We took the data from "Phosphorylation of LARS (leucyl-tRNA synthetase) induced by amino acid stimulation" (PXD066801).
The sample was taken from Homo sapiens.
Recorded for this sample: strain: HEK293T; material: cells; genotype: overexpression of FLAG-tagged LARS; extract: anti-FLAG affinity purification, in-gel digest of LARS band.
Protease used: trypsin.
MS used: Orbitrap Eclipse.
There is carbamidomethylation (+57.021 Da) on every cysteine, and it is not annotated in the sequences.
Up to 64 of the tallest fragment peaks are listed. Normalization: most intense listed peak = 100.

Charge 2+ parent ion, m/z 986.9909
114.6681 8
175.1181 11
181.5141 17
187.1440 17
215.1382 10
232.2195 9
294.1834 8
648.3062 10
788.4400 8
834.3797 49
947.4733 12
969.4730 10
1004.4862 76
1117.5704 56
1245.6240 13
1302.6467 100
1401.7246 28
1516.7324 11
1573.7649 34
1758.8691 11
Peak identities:
m/z 175.1181: y1 +R
m/z 648.3062: y5
m/z 834.3797: y7 +GE
m/z 947.4733: y8 +L
m/z 1004.4862: y9 +G
m/z 1117.5704: y10 +L
m/z 1245.6240: y11 +Q
m/z 1302.6467: y12 +G
m/z 1401.7246: y13 +V
m/z 1516.7324: y14 +D
m/z 1573.7649: y15 +G
m/z 1758.8691: y17 +GQ
m/z 215.1382: b2 +TL
m/z 187.1440: a2
Proposed sequence: TLGQGDVGQLGLGENVMER (very strong, 99%)
Modified residues: none
Calculated mass: 1971.9684 Da
Cleavages seen: 12 of 18
From protein: Regulator of chromosome condensation (RCC1, P18754)
Position in protein: 39-57
Species: Homo sapiens
Measured neutral mass: 1971.967 Da
Specificity: one end was not made by the enzyme